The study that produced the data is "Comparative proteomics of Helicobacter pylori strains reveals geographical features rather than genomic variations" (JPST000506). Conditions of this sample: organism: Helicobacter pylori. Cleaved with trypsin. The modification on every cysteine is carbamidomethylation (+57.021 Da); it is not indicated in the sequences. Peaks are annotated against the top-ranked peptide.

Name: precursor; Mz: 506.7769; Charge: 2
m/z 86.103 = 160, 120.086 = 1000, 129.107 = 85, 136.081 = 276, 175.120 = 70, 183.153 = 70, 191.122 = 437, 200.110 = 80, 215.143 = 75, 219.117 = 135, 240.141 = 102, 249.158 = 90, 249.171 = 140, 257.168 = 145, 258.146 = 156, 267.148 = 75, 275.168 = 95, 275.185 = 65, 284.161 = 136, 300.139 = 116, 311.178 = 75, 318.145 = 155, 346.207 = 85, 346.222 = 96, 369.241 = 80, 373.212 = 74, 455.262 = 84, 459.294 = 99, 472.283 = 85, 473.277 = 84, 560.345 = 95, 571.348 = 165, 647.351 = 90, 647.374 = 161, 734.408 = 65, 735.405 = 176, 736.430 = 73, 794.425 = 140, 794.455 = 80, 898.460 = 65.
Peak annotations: 275.168 -> y2, 346.207 -> y3, 459.294 -> y4, 560.345 -> y5, 647.374 -> y6, 794.455 -> y7, 219.117 -> b2, 258.146 -> y2-NH3, 191.122 -> a2, 373.212 -> internal-STLA
Interpretation: AFFSTLAQK (confidence 99%)
Calculated monoisotopic mass: 1011.5389 Da
Intensity explained: 26%
Cleavages seen: 6 of 8
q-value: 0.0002
Protein's organism: Helicobacter pylori
Precursor neutral mass: 1011.539 Da
Order not shown by the fragments: A1-F2, Q8-K9